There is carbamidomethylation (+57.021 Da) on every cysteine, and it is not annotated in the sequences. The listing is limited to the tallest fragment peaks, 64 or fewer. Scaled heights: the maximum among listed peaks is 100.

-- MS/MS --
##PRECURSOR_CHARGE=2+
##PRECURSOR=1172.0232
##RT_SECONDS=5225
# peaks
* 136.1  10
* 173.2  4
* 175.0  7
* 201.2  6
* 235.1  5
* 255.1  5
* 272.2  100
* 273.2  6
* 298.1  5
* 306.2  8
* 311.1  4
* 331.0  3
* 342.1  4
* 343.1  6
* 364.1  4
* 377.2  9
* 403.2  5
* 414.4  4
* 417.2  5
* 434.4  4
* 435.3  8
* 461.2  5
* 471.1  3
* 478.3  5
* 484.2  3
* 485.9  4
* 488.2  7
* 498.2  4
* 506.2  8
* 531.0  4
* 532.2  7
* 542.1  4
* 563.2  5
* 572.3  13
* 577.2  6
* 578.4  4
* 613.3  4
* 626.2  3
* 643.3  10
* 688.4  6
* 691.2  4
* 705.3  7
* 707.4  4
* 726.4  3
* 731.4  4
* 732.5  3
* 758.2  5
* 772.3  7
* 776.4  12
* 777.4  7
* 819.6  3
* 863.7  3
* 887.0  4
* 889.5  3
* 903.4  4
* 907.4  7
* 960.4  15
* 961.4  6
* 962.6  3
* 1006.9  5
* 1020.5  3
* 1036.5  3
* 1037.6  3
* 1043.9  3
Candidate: AAYAEAQAMLAEYGMEAGQDPR
Confidence in the match: secure
Lower-ranked matches: -
Calculated monoisotopic mass: 2342.0307 Da | Error: +0.5 ppm | Intensity explained: 59% | Backbone bonds with an ion: 14 of 21 | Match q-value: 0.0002 | Observed mass: 2342.032 Da
What each peak is:
272.2: y2
572.3: y5
643.3: y6
772.3: y7
903.4: y8
960.4: y9
306.2: b3
377.2: b4
506.2: b5
577.2: b6
705.3: b7
776.4: b8
907.4: b9
1020.5: b10
255.1: y2-NH3
488.2: b5-H2O
688.4: b7-NH3
889.5: b9-H2O
478.3: a5
136.1: Imm-Y
777.4: b8 M+1
961.4: y9 M+1

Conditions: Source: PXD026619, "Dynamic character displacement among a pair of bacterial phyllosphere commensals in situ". The study's record names Rhizobium sp. Leaf68 and Sphingomonas sp. Leaf257. Digest: trypsin. Peptides were fragmented with HCD and the spectra were recorded on Orbitrap Fusion. Fragment tolerance: 0.5 m/z.